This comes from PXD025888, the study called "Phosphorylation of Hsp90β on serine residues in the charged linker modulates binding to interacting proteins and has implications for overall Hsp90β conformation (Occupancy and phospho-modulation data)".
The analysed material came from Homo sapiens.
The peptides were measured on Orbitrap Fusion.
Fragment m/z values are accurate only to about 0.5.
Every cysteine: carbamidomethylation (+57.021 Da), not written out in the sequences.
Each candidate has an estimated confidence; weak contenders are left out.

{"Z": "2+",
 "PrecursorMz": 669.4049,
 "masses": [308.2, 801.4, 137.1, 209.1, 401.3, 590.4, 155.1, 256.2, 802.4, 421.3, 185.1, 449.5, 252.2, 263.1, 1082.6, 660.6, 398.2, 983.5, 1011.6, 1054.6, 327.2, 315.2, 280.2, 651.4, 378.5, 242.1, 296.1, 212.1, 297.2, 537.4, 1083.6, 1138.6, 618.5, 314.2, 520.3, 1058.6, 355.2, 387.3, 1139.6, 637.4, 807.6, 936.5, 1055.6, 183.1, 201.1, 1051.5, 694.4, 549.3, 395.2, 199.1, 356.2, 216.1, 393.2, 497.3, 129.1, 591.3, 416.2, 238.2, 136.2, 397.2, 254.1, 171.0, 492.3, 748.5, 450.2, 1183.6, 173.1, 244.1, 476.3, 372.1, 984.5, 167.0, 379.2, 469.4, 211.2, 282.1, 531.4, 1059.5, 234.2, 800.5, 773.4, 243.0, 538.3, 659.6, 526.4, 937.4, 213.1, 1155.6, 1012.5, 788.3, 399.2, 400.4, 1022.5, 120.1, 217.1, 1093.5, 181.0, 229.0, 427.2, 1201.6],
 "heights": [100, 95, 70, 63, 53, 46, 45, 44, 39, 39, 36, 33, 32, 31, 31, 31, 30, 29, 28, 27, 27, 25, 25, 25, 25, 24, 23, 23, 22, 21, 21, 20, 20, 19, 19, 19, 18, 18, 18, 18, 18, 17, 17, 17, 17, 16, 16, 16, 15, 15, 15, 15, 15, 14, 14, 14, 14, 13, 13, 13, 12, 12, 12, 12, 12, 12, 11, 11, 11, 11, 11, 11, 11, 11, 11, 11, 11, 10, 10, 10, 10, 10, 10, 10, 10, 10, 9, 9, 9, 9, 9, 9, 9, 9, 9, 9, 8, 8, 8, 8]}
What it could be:
  LR[Label:13C(6)15N(4)]PVNPNPLATK[Label:13C(6)15N(2)]	0.99
Formula: C47[13C]12H102N12[15N]6O16 | Precursor mass error: +0.5 ppm | Matched intensity: 39% | Backbone bonds with an ion: 8 of 11 | Neutral mass: 1336.795 Da | Order taken from the database: L1-R2, P3-V4, P8-L9
Annotation: 801.4: b7; 137.1: y1-H2O; 401.3: b7^2; 590.4: b5; 155.1: y1; 256.2: y2; 802.4: b7 isotope; 252.2: a2; 263.1: b2-NH3; 1082.6: b10; 660.6: precursor-H2O^2; 1011.6: b9; 327.2: y3; 280.2: b2; 651.4: y6; 537.4: y5; 1083.6: b10 isotope; 520.3: y5-NH3; 1058.6: y10; 591.3: b5 isotope; 238.2: y2-H2O; 748.5: y7; 1183.6: b11; 476.3: b4; 1059.5: y10 isotope; 538.3: y5 isotope; 1012.5: b9 isotope